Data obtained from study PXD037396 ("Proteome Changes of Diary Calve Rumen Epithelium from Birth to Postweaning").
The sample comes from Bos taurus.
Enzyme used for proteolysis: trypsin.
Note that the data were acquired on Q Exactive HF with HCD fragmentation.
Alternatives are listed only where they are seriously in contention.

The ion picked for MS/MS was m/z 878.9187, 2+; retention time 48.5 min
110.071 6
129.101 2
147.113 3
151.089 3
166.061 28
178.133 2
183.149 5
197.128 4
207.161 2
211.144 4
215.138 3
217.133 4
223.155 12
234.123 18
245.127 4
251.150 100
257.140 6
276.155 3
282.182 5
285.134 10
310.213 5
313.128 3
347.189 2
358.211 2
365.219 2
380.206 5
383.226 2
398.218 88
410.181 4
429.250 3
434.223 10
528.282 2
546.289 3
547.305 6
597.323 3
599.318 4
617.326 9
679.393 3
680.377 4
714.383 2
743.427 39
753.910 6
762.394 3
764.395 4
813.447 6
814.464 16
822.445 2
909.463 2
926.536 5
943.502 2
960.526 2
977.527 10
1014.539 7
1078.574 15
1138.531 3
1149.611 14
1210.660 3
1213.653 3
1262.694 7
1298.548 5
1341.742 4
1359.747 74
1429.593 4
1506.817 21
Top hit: ITIMC(+57.02)NDFFQGSPAR (prob. 0.65)
Measured neutral mass: 1755.823 Da
Annotated peaks:
110.071 6 n/a
129.101 2 n/a
147.113 3 n/a
151.089 3 n/a
166.061 28 n/a
178.133 2 n/a
183.149 5 n/a
197.128 4 b2-H2O
207.161 2 n/a
211.144 4 n/a
215.138 3 b2
217.133 4 n/a
223.155 12 n/a
234.123 18 n/a
245.127 4 n/a
251.150 100 n/a
257.140 6 n/a
276.155 3 n/a
282.182 5 n/a
285.134 10 n/a
310.213 5 b3-H2O
313.128 3 n/a
347.189 2 n/a
358.211 2 n/a
365.219 2 n/a
380.206 5 n/a
383.226 2 n/a
398.218 88 n/a
410.181 4 n/a
429.250 3 n/a
434.223 10 n/a
528.282 2 n/a
546.289 3 n/a
547.305 6 n/a
597.323 3 n/a
599.318 4 n/a
617.326 9 n/a
679.393 3 n/a
680.377 4 n/a
714.383 2 n/a
743.427 39 n/a
753.910 6 n/a
762.394 3 y7
764.395 4 n/a
813.447 6 n/a
814.464 16 n/a
822.445 2 n/a
909.463 2 y8
926.536 5 n/a
943.502 2 n/a
960.526 2 n/a
977.527 10 n/a
1014.539 7 n/a
1078.574 15 n/a
1138.531 3 y10
1149.611 14 n/a
1210.660 3 n/a
1213.653 3 n/a
1262.694 7 n/a
1298.548 5 y11
1341.742 4 n/a
1359.747 74 n/a
1429.593 4 y12
1506.817 21 n/a